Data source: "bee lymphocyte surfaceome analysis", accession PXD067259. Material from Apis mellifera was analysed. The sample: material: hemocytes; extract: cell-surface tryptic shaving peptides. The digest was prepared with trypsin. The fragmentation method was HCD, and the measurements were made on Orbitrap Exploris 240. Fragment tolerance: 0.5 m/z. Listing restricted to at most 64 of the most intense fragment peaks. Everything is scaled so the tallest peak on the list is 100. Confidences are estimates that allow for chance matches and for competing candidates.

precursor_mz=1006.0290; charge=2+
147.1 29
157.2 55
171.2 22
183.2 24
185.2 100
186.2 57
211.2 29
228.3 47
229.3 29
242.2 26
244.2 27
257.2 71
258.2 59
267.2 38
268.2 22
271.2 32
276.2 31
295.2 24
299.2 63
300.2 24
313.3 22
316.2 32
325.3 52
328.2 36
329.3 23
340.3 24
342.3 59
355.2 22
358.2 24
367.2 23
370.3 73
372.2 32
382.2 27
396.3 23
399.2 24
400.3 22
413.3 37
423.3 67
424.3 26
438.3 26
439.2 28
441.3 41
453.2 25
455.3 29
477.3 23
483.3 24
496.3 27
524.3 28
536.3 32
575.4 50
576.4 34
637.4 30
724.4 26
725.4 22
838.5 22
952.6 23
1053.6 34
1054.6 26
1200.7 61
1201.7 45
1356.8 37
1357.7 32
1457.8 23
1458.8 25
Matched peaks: 147.1: y1 +K, 276.2: y2 +E, 423.3: y3 +F, 536.3: y4 +L, 724.4: y6 +ST, 838.5: y7 +N, 952.6: y8 +N, 1053.6: y9 +T, 1200.7: y10 +F, 1356.8: y12 +GV, 1457.8: y13 +T, 185.2: b2 +IA, 355.2: b4 +LG, 483.3: b6 +GA, 1458.8: b16-NH3, 157.2: a2, 455.3: a6, 637.4: y5 or b8-H2O, 424.3: y3 13C, 1054.6: y9 13C, 1201.7: y10 13C, 1357.7: y12 13C
Putative IDs:
#1 IALGGAATGVFTNNSTLFEK (99%)
PTMs: none
Chemical formula: C90H143N23O29
Precursor mass error: +0.6 ppm
Matched intensity: 36%
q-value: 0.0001
Source protein: Cytosol aminopeptidase (LOC552109, A0A7M7IS14)
Observed mass: 2010.043 Da